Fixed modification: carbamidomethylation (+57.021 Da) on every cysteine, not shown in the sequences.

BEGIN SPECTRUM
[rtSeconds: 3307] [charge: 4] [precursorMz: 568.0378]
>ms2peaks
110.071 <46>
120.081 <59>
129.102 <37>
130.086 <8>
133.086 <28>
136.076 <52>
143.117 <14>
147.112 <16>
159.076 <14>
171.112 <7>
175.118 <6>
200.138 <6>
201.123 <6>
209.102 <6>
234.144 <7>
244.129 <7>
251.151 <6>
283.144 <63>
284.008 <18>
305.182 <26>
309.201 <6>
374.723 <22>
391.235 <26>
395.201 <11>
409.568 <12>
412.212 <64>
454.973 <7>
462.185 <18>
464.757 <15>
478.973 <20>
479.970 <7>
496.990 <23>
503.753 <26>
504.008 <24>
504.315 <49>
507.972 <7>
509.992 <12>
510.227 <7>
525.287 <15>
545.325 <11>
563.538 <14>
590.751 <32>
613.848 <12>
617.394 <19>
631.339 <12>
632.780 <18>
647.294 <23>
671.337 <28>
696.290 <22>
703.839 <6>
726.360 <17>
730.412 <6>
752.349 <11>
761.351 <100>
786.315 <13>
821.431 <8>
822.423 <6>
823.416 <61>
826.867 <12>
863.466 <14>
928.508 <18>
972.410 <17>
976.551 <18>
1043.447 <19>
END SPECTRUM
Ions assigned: y1 at 147.112, y2 at 234.144, y3 at 305.182, y5 at 504.315, y6 at 617.394, y6(2+) at 309.201, y7(2+) at 374.723, y8 at 863.466, y9 at 976.551, y10(2+) at 545.325, y11(2+) at 613.848, y11(3+) at 409.568, y14(3+) at 525.287, y18(3+) at 671.337, y18(4+) at 503.753, b2 at 159.076, b4 at 395.201, b5 at 510.227, b7 at 696.290, b9 at 972.410, b10 at 1043.447, b11(2+) at 590.751, b12(2+) at 647.294, b13(2+) at 703.839, b14(2+) at 761.351, b15(2+) at 826.867, y1-H2O at 129.102, y1-NH3 at 130.086, b14-H2O(2+) at 752.349, precursor-H2O(4+) at 563.538, internal AK at 200.138, internal AH at 209.102, internal HI at 251.151, imm(H) at 110.071, imm(F) at 120.081, y18(4+) iso1 at 504.008
Matches: {"TGVHDADFEAHIIDMLAKASK": 0.99}
Modified residues: none | Mass error: +0.5 ppm | Explained intensity: 58% | Bond coverage: 16 of 20 | Protein match: CMP-N-acetylneuraminate-beta-galactosamide-alpha-2,3-sialyltransferase 2 (ST3GAL2, Q16842) | Residues: 323-343 | Measured neutral mass: 2268.122 Da | Residues whose order the peaks leave open: T1-G2, A6-D7, F8-E9, A17-K18

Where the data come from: In terms of species, the sample is from Homo sapiens. Digestion protease: trypsin. Fragmentation = HCD.